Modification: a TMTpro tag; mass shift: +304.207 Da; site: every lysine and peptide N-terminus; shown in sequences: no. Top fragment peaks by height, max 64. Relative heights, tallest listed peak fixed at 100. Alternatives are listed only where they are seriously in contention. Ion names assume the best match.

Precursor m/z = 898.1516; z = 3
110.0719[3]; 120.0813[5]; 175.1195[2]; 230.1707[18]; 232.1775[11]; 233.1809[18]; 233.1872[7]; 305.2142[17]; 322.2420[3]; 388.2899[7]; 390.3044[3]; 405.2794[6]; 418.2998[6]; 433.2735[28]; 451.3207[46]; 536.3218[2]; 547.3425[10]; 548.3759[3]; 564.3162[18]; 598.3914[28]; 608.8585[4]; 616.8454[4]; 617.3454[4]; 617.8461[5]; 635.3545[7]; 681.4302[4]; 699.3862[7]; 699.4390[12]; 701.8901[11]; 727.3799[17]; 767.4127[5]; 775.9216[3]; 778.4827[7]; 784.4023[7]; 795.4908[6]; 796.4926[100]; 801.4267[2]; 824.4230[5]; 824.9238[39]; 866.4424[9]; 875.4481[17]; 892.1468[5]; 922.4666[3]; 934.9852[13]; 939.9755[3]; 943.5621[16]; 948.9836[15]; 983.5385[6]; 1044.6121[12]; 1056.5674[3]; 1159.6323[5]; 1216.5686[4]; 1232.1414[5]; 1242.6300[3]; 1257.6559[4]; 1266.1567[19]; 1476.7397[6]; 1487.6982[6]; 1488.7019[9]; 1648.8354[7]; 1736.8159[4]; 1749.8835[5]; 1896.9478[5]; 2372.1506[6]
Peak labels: 451.3207 is y1 +K | 598.3914 is y2 +F | 699.4390 is y3 +T | 796.4926 is y4 +P | 943.5621 is y5 +F | 1044.6121 is y6 +T | 1159.6323 is y7 +D | 1476.7397 is y10 +GEM | 983.5385 is y12 2+ +GK | 433.2735 is b1 +Q | 564.3162 is b2 +M | 727.3799 is b3 +Y | 784.4023 is b4 +G | 608.8585 is b5 2+ +K | 701.8901 is b7 2+ +GE | 767.4127 is b8 2+ +M | 1648.8354 is b9 +D | 824.9238 is b9 2+ | 1749.8835 is b10 +T | 875.4481 is b10 2+ | 1896.9478 is b11 +F | 948.9836 is b11 2+ | 681.4302 is y3-H2O | 778.4827 is y4-H2O | 866.4424 is b10-H2O 2+ | 939.9755 is b11-H2O 2+ | 405.2794 is a1 | 536.3218 is a2 | 699.3862 is a3 | 892.1468 is prec-H2O 3+ | 120.0813 is Imm-F | 305.2142 is tag ion
Best match: QMYGKGEMDTFPTFK
Match confidence: secure
Lower-ranked matches: none in contention
PTMs: only the fixed ones
Formula: C104[13C]21H193N21[15N]6O33S2
Monoisotopic mass: 2691.4222 Da
Explained intensity: 70%
Bonds covered: 13 of 14
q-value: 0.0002
Order not shown by the fragments: G6-E7

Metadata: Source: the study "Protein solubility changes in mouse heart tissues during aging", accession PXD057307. Source organism: Mus musculus. Recorded for this sample: material: heart tissue; fraction: 31. Enzyme used for proteolysis: trypsin. Run on Q Exactive HF, fragmented with HCD.